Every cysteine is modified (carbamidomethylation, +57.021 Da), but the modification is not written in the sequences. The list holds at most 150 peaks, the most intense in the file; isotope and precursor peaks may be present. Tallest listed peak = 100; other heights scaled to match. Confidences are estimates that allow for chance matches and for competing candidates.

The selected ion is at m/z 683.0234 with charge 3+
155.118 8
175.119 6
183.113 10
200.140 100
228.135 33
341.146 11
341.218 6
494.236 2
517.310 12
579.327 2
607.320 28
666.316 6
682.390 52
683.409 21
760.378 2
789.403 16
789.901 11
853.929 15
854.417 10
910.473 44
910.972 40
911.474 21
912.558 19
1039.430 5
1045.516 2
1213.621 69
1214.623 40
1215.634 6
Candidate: NILEGLGHPAGDDAAVAASLR
Confidence in the match: 0.90
Could also be: none in contention
Chemical formula: C87H143N27O30 | Calculated mass: 2046.0494 Da | Precursor error: -0.5 ppm | Backbone bonds with an ion: 6 of 20 | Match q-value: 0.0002 | Taxon: Pseudomonas putida | Precursor neutral mass: 2046.048 Da | Stretches of unproven order: N1-I2, G5-H8, P9-V16, A17-L20
Ion assignments:
200.140,a2
1213.621,y13
910.473,y19(2+)
1214.623,y13 isotope
910.972,y19(2+) isotope
228.135,b2
607.320,y13(2+)
911.474,y19(2+) 2nd isotope
789.403,y17(2+)
853.929,y18(2+)
517.310,y5
789.901,y17(2+) isotope
341.146,internal PAGD
1215.634,y13 2nd isotope
175.119,y1
341.218,b3

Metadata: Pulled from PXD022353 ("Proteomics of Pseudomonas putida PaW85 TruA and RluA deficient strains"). Organism(s): Pseudomonas putida KT2440. Conditions of this sample: strain: PaW85 (KT2440 isogenic); material: whole cells; genotype: rluA deletion; medium: M9 glucose + casamino acids; time: mid-log phase. enzyme=trypsin. Instrument | LTQ Orbitrap XL.